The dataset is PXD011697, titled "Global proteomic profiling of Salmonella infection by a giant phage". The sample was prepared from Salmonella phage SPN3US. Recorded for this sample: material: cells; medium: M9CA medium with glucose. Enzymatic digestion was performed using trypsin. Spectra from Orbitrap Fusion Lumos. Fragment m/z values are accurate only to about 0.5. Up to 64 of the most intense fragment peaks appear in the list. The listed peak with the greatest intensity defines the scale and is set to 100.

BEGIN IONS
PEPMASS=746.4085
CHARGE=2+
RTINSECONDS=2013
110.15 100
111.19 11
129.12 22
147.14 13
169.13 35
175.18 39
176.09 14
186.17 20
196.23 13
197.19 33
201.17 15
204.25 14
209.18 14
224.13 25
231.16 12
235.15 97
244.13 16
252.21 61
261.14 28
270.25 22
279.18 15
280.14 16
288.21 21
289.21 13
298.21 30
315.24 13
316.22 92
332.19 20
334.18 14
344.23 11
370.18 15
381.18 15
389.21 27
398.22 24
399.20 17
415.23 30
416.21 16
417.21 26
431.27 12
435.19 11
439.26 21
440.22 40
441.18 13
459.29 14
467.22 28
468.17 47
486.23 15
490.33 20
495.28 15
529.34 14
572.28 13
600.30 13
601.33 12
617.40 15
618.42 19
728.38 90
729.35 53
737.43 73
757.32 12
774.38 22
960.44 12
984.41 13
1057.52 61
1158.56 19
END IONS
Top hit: HPVTPWGVQTK[+57.0215]GK (prob. 65%); else anything else (prob. 35%)
Precursor neutral mass: 1490.802 Da
Peak identities: 147.14 (y1); 204.25 (y2); 389.21 (y3); 490.33 (y4); 618.42 (y5); 774.38 (y7); 960.44 (y8); 1057.52 (y9); 529.34 (y9^2); 1158.56 (y10); 235.15 (b2); 334.18 (b3); 435.19 (b4); 129.12 (y1-H2O); 186.17 (y2-H2O); 600.30 (y5-H2O); 316.22 (b3-H2O); 417.21 (b4-H2O); 984.41 (b9-H2O); 757.32 (b7-H2O or y7-NH3); 737.43 (parent-H2O^2)